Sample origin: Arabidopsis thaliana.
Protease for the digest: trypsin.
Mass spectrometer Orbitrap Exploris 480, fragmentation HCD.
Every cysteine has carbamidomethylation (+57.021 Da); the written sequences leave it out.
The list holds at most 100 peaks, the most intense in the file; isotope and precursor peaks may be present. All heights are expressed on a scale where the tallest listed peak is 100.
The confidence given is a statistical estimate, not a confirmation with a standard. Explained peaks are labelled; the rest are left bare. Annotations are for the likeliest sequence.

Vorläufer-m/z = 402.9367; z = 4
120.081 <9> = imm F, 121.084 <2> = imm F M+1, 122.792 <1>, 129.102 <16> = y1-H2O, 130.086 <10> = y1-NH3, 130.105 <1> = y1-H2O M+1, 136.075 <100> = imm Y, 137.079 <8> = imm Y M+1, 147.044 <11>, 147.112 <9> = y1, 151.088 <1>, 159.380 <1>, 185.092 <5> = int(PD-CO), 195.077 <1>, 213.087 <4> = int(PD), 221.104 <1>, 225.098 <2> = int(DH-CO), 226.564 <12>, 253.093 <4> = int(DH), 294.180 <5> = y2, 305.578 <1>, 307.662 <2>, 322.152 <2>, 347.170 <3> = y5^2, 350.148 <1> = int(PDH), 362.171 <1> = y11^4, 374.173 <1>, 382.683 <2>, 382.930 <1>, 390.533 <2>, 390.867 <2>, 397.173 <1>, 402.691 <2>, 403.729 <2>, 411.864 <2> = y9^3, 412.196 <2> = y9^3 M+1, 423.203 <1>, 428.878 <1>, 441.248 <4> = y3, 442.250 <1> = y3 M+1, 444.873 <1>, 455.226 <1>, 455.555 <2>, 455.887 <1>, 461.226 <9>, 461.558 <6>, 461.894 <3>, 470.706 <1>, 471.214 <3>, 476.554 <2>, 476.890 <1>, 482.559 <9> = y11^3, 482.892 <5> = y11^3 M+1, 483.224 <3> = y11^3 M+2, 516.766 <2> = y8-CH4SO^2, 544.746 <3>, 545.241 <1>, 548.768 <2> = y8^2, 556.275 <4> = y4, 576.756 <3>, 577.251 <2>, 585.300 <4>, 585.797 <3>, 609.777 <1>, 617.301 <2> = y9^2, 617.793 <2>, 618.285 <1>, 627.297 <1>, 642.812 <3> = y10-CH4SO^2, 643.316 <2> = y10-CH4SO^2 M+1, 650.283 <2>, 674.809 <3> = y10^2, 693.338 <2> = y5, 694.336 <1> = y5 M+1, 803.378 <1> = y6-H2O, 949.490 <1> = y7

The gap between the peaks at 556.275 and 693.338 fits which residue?
Observed 137.063, residue mass 137.059, matched to histidine (H).

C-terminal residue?
Lysine [K].

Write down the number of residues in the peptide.
It contains 12 residues.

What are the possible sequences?
YPDHM(ox)KQHDFFK
Chance of being right: 0.99
Other contenders: none found